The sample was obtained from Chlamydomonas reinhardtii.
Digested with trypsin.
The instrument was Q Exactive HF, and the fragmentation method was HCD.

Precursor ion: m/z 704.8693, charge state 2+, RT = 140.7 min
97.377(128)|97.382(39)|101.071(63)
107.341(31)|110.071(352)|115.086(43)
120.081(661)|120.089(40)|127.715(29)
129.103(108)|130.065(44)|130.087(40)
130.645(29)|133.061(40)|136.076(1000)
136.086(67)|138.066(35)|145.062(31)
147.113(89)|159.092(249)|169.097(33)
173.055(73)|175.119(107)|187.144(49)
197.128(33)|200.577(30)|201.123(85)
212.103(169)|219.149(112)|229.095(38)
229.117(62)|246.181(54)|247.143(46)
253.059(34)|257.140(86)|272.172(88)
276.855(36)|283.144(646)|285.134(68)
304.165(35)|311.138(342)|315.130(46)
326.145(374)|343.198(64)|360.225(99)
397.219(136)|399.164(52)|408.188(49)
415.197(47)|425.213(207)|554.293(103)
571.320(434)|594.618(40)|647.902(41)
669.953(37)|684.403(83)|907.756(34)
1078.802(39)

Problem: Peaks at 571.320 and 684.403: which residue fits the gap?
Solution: The gap amounts to 113.083; the matching residue is leucine or isoleucine (L/I) at residue mass 113.084.

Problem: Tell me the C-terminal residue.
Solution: K, lysine.

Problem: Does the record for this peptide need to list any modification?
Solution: No modifications to list.

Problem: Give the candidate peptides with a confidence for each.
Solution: YFVEWIPNNVK
Conf.: 99%

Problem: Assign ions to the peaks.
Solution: 147.11 = y1; 246.18 = y2; 360.23 = y3; 571.32 = y5; 684.40 = y6; 311.14 = b2; 129.10 = y1-H2O; 130.09 = y1-NH3; 343.20 = y3-NH3; 554.29 = y5-NH3; 283.14 = a2; 201.12 = int(VE-CO); 212.10 = int(PN); 219.15 = int(FV-CO); 229.10 = int(NN); 229.12 = int(VE); 247.14 = int(FV); 326.15 = int(PNN); 415.20 = int(VEW); 425.21 = int(PNNV); 120.08 = immonium F; 136.08 = immonium Y; 159.09 = immonium W

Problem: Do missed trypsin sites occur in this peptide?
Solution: No missed sites.